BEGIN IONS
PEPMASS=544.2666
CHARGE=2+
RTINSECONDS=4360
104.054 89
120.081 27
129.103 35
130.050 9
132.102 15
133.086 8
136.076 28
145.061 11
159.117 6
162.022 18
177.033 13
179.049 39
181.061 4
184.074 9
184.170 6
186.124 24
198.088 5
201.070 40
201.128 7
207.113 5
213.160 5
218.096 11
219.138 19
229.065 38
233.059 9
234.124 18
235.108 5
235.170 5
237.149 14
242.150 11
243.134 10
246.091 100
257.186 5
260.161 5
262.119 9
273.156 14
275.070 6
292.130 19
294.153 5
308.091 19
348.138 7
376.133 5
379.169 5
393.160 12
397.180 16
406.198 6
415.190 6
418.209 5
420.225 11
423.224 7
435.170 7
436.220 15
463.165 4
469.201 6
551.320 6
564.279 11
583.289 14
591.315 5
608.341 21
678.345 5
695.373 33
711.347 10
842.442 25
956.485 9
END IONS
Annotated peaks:
- y1 +L, 132.102
- y2 +Q, 260.161
- y3 +Y, 423.224
- y4 +K, 551.320
- y5 +G, 608.341
- y6 +S, 695.373
- y7 +F, 842.442
- y8 +N, 956.485
- b2 +MN, 246.091
- b3 +F, 393.160
- y2-H2O, 242.150
- y2-NH3, 243.134
- y3-NH3, 406.198
- y5-NH3, 591.315
- y6-NH3, 678.345
- b2-NH3, 229.065
- b3-NH3, 376.133
- b4-NH3, 463.165
- a2, 218.096
- SG internal, 145.061
- GK internal, 186.124
- FS-CO internal, 207.113
- NF-CO internal, 234.124
- FS internal, 235.108
- NF internal, 262.119
- SGK internal, 273.156
- YQ internal, 292.130
- KYQ internal, 420.225
- SGKY internal, 436.220
- Imm-M, 104.054
- Imm-F, 120.081
- Imm-Y, 136.076
Call: MNFSGKYQL
Confidence: 0.99
Could also be: n/a
Molecular formula: C49H74N12O14S | Precursor error: +1.7 ppm | Share of listed intensity explained: 62% | Cleavages seen: 8 of 8 | Measured neutral mass: 1086.519 Da | Order taken from the database: none

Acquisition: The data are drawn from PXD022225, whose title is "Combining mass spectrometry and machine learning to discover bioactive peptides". Organism of origin: Mus musculus. No protease step here; the peptides were measured undigested. The method of fragmentation was HCD.